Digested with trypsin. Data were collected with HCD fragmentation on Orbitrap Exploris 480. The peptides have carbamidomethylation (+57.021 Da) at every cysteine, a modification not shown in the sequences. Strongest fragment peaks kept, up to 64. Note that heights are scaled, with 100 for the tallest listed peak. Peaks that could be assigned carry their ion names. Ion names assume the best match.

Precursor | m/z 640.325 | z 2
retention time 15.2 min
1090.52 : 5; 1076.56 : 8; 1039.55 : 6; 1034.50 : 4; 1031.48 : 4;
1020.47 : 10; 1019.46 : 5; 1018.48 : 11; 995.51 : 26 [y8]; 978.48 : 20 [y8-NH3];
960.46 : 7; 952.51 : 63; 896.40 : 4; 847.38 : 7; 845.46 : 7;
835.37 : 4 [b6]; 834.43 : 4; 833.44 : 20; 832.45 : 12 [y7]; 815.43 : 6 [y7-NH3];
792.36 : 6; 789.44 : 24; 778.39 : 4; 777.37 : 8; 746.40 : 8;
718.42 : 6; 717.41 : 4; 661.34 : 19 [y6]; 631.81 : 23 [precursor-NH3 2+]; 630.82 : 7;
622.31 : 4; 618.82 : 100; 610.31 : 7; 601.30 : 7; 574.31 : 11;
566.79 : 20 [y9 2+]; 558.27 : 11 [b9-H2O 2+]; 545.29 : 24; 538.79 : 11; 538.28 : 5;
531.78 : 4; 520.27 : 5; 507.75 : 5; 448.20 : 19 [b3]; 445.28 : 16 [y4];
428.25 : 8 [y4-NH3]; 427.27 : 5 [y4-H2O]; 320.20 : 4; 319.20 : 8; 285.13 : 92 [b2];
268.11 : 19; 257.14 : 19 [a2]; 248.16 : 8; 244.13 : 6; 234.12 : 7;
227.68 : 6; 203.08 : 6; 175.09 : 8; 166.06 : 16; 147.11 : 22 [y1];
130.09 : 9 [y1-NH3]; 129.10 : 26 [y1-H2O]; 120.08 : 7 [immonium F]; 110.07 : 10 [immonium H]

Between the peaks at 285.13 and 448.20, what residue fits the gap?
gap=163.07; residue=tyrosine (Y); residue mass=163.06

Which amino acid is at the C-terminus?
Lysine, symbol K.

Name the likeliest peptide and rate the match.
FHYK[Carbamyl]TDQGIK, high, 90%

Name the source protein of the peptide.
Catalase (CAT, P04040), residues 234 to 243 (other genes whose proteins hold it: 1).

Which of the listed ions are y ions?
y1, y4, y6, y7, y8 and y9.